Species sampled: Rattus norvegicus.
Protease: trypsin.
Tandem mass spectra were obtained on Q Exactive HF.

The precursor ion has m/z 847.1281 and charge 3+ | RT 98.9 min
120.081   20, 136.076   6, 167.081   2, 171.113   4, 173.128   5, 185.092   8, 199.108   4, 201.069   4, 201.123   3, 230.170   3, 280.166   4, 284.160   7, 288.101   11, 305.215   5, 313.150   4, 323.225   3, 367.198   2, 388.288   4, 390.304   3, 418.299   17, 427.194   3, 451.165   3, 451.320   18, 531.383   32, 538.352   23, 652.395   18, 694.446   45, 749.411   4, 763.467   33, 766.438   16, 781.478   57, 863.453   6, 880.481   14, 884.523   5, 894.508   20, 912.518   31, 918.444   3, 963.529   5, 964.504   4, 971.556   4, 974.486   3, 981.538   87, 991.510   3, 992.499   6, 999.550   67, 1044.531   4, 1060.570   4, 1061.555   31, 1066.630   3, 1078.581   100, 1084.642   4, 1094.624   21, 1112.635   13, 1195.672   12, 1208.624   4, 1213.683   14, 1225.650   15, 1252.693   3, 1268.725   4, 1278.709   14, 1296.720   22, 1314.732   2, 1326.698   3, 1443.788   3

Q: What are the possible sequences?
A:
1) [TMTpro]-LIYSMSLTTFPTNNNSK[TMTpro] (prob. 0.99)

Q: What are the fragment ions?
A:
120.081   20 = immonium F, 136.076   6 = immonium Y, 167.081   2 = none, 171.113   4 = int(PT-28), 173.128   5 = int(SL-28), 185.092   8 = none, 199.108   4 = int(PT), 201.069   4 = none, 201.123   3 = int(SL), 230.170   3 = none, 280.166   4 = none, 284.160   7 = none, 288.101   11 = none, 305.215   5 = intact tag, 313.150   4 = int(PTN), 323.225   3 = none, 367.198   2 = none, 388.288   4 = none, 390.304   3 = a1, 418.299   17 = b1, 427.194   3 = int(PTNN), 451.165   3 = none, 451.320   18 = y1, 531.383   32 = b2, 538.352   23 = y2, 652.395   18 = y3, 694.446   45 = b3, 749.411   4 = y4-17, 763.467   33 = b4-18, 766.438   16 = y4, 781.478   57 = b4, 863.453   6 = y5-17, 880.481   14 = y5, 884.523   5 = a5, 894.508   20 = b5-18, 912.518   31 = b5, 918.444   3 = none, 963.529   5 = none, 964.504   4 = y6-17, 971.556   4 = a6, 974.486   3 = none, 981.538   87 = none, 991.510   3 = none, 992.499   6 = none, 999.550   67 = b6, 1044.531   4 = none, 1060.570   4 = y7-18, 1061.555   31 = none, 1066.630   3 = none, 1078.581   100 = y7, 1084.642   4 = a7, 1094.624   21 = b7-18, 1112.635   13 = b7, 1195.672   12 = b8-18, 1208.624   4 = y8-17, 1213.683   14 = b8, 1225.650   15 = y8, 1252.693   3 = none, 1268.725   4 = none, 1278.709   14 = none, 1296.720   22 = b9-18, 1314.732   2 = b9, 1326.698   3 = y9, 1443.788   3 = b10-18

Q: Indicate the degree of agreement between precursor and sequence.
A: The error is -1.0 ppm, given a calculated m/z of 847.1289.